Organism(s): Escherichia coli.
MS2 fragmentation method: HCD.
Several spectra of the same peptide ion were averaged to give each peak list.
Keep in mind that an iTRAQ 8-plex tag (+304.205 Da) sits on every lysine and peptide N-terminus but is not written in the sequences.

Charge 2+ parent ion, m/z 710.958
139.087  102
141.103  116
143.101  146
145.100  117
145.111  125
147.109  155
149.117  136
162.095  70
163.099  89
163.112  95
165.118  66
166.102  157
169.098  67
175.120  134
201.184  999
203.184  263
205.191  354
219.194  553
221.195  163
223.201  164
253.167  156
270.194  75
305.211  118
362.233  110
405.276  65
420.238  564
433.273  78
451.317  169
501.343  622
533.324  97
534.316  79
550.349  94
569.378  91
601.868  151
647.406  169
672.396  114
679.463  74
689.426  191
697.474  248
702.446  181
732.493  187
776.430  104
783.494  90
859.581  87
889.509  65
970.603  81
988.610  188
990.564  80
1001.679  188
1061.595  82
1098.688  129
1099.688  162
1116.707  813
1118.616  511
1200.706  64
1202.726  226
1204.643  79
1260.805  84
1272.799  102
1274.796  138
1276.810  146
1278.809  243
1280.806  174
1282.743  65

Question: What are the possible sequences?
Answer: DLRPALK (highly likely, 95%)

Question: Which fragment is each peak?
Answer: 451.32 = y1 +K, 732.49 = y4 +PAL, 1001.68 = y6 +LR, 501.34 = y6²⁺, 420.24 = b1 +D, 533.32 = b2 +L, 689.43 = b3 +R, 970.60 = b6 +PAL, 672.40 = b3-NH3, 702.45 = p-NH3²⁺, 305.21 = whole tag